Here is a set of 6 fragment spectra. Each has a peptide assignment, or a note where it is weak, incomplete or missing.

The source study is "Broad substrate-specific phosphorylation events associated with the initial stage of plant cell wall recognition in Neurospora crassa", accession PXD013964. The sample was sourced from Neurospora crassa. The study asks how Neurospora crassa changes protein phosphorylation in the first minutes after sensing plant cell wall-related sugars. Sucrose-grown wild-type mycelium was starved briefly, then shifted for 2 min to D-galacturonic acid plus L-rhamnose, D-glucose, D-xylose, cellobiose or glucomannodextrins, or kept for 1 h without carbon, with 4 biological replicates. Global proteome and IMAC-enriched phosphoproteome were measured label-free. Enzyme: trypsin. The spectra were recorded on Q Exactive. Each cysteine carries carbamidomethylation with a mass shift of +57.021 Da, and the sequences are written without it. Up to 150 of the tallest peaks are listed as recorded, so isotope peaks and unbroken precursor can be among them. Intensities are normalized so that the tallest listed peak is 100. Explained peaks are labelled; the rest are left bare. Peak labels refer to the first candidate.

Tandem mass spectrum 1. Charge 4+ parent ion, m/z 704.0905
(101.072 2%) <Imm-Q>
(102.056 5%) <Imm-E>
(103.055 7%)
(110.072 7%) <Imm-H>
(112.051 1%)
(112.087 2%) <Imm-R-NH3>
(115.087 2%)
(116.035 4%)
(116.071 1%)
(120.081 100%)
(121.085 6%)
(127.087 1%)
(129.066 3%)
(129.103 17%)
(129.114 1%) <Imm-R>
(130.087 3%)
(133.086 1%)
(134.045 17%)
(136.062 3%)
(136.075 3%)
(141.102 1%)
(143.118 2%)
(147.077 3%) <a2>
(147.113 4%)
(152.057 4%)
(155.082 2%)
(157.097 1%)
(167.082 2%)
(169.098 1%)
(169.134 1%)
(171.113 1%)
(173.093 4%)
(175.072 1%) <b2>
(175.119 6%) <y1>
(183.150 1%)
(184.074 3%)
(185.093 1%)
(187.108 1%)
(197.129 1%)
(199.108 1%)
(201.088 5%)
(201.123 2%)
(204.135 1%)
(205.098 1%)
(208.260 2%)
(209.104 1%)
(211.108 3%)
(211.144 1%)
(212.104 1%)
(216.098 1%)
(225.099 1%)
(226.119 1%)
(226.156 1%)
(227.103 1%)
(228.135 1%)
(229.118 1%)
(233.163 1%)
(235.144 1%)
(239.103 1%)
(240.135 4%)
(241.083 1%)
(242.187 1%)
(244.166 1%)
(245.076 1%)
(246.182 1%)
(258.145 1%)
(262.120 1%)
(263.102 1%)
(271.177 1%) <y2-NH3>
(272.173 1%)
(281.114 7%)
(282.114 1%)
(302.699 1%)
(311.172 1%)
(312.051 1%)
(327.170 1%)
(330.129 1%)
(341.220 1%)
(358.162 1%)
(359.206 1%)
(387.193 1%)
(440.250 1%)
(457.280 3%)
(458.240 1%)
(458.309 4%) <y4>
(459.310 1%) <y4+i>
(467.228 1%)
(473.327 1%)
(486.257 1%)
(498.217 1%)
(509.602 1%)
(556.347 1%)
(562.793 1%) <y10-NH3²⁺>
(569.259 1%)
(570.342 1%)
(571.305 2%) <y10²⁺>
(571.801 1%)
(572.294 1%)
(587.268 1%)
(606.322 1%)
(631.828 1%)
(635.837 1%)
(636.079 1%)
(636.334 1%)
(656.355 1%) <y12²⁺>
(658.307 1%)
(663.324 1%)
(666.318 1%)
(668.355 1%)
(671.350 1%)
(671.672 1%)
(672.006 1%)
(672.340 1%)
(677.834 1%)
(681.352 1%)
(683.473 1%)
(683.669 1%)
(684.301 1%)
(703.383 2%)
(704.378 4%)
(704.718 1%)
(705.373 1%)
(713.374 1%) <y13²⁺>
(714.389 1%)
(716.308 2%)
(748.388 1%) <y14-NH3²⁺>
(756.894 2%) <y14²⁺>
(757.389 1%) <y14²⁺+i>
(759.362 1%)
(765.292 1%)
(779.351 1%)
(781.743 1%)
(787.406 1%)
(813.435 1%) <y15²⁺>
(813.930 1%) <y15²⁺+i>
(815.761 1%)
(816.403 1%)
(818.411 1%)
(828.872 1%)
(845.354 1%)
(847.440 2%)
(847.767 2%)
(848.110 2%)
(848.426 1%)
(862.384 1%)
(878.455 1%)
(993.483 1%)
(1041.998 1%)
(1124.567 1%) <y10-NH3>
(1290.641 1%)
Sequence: SSPTERPHS[Phospho]QLSNGIPGREEDLGLR as its M+1 isotope
Probability correct: 0.25
Alternative assignments: SS[Phospho]PTERPHSQLSNGIPGREEDLGLR as its M+1 isotope, probability 0.15; SSPT[Phospho]ERPHSQLSNGIPGREEDLGLR as its M+1 isotope, probability 0.10; S[Phospho]SPTERPHSQLSNGIPGREEDLGLR as its M+1 isotope, probability 0.05
Precursor neutral mass: 2812.333 Da (M+1 peak)

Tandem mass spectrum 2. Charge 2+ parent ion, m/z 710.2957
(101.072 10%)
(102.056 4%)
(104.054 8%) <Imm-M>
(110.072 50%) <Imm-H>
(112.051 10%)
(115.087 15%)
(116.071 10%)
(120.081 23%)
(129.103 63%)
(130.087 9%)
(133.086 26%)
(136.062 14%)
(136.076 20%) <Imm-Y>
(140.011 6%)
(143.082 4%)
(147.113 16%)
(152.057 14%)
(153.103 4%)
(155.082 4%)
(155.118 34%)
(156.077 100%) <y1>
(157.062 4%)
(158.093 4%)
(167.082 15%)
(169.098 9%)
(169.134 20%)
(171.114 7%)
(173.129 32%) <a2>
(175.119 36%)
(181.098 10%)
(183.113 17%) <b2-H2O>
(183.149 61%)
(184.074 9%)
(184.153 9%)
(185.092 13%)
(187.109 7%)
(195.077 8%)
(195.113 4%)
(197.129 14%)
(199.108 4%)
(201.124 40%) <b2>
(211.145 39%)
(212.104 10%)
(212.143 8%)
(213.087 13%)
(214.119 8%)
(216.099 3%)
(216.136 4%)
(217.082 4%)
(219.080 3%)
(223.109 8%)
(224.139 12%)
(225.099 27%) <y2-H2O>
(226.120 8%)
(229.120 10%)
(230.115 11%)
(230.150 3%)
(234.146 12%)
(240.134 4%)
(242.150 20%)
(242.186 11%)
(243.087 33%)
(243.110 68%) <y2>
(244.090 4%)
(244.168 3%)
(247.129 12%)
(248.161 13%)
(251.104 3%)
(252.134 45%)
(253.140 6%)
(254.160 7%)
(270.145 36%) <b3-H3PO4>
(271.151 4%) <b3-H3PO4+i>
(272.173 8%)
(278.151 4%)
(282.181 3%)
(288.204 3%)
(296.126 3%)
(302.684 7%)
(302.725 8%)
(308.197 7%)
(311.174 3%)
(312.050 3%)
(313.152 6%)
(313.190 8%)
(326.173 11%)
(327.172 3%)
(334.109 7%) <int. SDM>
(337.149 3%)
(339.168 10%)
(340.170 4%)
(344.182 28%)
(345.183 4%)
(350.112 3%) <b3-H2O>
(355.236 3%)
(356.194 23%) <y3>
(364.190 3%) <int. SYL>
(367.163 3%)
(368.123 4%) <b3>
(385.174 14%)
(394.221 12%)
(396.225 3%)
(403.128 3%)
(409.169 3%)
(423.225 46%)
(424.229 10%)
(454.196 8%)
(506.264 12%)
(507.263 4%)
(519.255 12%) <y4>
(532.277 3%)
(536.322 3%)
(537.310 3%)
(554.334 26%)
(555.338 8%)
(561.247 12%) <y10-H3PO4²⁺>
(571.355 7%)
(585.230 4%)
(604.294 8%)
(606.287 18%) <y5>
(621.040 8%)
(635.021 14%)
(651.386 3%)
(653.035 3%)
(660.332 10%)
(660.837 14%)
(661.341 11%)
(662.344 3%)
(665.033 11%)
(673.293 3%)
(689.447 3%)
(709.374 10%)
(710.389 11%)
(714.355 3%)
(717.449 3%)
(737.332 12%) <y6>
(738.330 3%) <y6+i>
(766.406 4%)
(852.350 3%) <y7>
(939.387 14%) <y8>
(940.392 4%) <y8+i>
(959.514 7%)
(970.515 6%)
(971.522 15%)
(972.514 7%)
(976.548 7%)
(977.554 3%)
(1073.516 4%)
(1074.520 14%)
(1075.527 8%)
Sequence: ISS[Phospho]ISDMSYLSH
Probability correct: 0.90
Alternative assignments: ISSIS[Phospho]DMSYLSH, probability 0.05
Error: -1.4 ppm
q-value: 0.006
Protein match: Acetyl-CoA carboxylase (NCU08535, Q7SBL5)
Precursor neutral mass: 1418.577 Da
Peptide ends: one end was not made by the enzyme

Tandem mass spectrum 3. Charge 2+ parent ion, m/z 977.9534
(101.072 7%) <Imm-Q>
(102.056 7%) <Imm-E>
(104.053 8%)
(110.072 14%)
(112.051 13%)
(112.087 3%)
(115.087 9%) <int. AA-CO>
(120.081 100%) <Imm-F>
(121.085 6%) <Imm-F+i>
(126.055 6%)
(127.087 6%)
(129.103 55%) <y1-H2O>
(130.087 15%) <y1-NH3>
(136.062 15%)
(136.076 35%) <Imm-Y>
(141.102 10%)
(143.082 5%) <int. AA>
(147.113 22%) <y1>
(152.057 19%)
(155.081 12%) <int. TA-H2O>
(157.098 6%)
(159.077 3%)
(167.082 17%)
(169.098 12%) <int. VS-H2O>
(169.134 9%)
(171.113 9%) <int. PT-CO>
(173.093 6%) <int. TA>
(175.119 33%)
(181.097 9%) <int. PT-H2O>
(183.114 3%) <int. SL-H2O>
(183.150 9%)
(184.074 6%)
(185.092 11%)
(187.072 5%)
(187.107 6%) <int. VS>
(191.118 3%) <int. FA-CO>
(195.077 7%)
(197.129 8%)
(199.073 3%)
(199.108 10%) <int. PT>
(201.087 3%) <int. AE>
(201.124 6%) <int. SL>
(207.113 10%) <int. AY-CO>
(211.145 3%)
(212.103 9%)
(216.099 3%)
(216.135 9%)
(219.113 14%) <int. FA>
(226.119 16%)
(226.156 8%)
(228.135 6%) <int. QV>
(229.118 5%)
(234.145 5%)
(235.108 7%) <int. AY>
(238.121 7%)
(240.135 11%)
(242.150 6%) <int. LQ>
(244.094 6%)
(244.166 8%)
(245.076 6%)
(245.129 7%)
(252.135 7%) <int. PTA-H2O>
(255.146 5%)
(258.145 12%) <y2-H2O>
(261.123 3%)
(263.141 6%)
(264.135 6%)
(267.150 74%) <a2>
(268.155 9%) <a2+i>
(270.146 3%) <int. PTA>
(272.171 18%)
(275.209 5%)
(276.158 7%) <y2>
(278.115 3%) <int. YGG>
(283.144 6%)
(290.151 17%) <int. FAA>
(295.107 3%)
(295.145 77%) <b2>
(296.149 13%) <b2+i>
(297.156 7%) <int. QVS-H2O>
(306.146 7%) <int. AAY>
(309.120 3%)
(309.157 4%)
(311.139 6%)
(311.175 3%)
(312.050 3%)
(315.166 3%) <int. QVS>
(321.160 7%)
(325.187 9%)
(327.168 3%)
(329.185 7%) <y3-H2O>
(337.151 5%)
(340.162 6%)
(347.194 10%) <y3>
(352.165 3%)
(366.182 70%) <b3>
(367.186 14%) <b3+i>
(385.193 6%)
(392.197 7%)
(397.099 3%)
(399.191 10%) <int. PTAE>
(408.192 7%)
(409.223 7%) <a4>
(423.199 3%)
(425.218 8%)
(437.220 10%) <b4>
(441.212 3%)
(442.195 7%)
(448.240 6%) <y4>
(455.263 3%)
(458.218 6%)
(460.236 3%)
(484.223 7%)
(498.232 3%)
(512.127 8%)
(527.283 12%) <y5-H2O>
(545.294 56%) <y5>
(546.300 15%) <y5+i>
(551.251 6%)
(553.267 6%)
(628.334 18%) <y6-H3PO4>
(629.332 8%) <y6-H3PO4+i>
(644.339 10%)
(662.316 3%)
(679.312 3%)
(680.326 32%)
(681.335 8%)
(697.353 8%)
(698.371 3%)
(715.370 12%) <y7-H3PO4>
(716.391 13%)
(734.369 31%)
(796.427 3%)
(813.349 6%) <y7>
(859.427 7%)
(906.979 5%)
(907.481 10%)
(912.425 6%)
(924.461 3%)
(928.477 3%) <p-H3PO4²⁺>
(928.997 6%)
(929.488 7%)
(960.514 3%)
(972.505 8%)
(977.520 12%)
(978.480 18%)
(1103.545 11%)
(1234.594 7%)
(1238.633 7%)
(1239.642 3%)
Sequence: FFAAYGGSLQVST[Phospho]PTAEK as its M+1 isotope
Probability correct: 0.90
Alternative assignments: FFAAYGGSLQVS[Phospho]TPTAEK as its M+1 isotope, probability 0.10
Protein match: Uncharacterized protein (NCU07685, Q7S9L7)
Precursor neutral mass: 1953.892 Da (M+1 peak)

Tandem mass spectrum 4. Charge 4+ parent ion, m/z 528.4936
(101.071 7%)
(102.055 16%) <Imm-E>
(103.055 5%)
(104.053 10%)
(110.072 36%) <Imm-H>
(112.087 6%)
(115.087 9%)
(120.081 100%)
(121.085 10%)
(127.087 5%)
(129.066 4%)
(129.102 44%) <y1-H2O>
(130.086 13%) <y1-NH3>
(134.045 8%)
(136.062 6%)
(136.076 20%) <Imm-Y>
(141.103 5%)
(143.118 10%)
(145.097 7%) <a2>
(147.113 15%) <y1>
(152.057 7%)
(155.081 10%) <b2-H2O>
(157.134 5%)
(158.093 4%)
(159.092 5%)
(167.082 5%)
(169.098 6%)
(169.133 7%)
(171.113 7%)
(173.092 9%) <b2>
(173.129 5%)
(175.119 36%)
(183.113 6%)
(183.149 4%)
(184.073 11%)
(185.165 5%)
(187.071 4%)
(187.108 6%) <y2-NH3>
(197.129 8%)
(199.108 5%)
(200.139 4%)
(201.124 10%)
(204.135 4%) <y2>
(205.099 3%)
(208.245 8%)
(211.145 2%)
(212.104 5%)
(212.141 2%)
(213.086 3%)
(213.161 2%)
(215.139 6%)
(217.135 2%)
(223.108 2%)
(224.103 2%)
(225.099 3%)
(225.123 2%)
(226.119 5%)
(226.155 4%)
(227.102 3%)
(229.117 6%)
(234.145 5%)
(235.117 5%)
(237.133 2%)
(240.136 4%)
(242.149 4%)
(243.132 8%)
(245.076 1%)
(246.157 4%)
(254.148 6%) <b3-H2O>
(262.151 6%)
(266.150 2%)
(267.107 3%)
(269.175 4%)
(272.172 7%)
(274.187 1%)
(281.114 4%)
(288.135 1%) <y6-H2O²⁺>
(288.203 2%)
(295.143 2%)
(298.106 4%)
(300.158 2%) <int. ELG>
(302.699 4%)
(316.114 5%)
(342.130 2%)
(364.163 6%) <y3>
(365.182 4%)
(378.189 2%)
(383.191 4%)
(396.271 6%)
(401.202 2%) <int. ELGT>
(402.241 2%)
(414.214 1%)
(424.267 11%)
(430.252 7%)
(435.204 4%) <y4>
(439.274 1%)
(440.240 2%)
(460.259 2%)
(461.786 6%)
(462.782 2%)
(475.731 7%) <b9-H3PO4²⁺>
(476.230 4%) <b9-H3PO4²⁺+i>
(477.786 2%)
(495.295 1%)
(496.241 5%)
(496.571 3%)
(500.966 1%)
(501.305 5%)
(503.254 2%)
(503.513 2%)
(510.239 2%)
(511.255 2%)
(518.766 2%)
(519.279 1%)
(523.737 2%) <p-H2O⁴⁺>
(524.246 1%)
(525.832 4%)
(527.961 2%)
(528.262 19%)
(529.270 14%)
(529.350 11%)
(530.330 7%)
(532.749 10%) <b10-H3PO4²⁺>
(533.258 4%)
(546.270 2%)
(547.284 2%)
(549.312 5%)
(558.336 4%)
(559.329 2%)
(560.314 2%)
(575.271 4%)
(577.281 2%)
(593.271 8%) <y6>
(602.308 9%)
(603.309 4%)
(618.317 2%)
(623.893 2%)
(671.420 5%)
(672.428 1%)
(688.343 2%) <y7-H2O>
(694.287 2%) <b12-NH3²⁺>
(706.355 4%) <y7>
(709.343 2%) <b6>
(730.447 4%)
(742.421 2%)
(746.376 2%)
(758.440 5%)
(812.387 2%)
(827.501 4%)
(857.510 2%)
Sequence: TAVHHYT[Phospho]GTNIELGTACGK as its M+1 isotope
Probability correct: 0.60
Alternative assignments: TAVHHYTGT[Phospho]NIELGTACGK as its M+1 isotope, probability 0.20; T[Phospho]AVHHYTGTNIELGTACGK as its M+1 isotope, probability 0.10
Protein match: Large ribosomal subunit protein eL30 (rpl-30, Q7S7F1)
Precursor neutral mass: 2109.945 Da (M+1 peak)

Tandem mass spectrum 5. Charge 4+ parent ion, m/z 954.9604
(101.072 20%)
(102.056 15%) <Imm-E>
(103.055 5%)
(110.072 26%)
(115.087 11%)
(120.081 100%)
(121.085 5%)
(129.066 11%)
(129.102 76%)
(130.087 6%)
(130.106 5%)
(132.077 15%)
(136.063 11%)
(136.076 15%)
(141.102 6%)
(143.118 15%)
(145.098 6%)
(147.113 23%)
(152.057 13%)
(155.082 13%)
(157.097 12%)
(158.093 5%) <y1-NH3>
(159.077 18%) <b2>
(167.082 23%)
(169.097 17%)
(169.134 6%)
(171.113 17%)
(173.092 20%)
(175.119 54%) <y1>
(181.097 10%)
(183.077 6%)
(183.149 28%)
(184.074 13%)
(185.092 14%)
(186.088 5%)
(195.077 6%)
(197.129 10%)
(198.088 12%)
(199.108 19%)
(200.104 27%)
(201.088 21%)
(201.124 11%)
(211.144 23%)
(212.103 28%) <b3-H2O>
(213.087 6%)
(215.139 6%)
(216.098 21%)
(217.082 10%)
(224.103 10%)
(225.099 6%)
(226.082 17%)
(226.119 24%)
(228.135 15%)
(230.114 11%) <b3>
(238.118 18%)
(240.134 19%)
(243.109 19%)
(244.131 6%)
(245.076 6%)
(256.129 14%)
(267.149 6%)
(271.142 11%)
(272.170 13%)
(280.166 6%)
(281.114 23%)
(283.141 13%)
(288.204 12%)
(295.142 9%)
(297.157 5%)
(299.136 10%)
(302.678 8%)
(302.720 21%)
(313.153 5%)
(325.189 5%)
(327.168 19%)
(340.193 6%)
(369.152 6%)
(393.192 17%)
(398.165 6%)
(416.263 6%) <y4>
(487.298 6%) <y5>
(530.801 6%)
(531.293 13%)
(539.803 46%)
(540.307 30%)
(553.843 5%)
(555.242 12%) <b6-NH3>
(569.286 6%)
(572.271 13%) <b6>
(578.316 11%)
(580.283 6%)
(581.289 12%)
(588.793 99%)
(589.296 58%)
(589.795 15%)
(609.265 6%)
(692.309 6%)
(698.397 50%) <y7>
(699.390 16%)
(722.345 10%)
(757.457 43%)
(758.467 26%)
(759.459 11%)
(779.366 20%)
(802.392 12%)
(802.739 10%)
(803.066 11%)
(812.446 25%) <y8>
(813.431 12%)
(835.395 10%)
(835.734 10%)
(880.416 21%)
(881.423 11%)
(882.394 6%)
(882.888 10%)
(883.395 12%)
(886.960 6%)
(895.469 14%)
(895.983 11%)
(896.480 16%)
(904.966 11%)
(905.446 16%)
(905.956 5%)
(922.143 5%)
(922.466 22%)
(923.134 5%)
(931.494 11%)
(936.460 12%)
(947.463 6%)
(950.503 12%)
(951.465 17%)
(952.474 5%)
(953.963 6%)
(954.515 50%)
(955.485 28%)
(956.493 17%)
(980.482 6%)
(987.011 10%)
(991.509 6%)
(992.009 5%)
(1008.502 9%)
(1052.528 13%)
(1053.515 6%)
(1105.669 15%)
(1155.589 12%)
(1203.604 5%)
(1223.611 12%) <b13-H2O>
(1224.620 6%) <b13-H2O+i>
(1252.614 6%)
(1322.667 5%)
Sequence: ASAENVINGNVATDEEIEAPLEKVES[Phospho]NVNPNAGLAR as its M+2 isotope
Probability correct: 0.55
Precursor neutral mass: 3815.812 Da (M+2 peak)

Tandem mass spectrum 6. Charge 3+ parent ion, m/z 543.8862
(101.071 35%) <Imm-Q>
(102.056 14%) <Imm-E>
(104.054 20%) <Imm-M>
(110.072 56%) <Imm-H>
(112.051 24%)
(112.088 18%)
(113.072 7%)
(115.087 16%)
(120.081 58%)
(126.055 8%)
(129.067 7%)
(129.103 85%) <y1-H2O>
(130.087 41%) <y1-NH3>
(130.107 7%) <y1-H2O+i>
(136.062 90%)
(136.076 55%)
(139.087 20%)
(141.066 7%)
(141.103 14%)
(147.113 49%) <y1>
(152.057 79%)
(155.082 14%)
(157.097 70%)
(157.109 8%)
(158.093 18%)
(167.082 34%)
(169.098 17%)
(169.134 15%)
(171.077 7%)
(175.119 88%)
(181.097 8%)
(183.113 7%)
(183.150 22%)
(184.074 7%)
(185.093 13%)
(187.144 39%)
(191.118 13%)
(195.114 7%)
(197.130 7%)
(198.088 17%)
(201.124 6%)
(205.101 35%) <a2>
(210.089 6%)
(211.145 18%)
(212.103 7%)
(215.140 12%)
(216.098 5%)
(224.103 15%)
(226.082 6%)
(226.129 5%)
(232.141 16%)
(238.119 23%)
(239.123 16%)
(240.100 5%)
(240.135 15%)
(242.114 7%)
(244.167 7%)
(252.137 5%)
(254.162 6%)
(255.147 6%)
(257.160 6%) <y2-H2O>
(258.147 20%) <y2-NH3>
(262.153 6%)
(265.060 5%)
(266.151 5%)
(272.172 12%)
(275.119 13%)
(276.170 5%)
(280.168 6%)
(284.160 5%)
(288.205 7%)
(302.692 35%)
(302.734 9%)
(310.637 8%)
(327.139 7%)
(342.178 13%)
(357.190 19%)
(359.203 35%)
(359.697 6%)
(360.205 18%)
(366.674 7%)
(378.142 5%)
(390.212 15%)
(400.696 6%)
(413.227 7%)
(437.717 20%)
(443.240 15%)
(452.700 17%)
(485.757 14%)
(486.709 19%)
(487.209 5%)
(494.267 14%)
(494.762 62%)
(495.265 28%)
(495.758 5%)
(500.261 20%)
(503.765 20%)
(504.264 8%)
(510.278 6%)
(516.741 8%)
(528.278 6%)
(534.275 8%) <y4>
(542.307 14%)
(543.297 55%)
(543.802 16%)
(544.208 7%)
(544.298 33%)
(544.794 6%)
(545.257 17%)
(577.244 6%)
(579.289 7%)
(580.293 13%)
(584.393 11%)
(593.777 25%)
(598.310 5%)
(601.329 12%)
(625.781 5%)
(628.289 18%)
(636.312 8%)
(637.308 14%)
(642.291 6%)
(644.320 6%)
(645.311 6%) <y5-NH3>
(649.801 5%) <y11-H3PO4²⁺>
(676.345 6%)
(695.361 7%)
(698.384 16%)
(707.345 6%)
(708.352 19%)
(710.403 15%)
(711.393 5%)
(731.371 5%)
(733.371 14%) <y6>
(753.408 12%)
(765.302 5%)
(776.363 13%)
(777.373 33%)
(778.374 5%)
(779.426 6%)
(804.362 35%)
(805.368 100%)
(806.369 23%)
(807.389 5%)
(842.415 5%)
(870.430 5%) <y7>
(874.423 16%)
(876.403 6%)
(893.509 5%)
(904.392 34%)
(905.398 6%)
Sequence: TMT[Phospho]DTEHAQMQQK as its M+1 isotope
Probability correct: 0.15
Alternative assignments: T[Phospho]MTDTEHAQMQQK as its M+1 isotope, probability 0.15; TMTDT[Phospho]EHAQMQQK as its M+1 isotope, probability 0.10
Precursor neutral mass: 1628.637 Da (M+1 peak)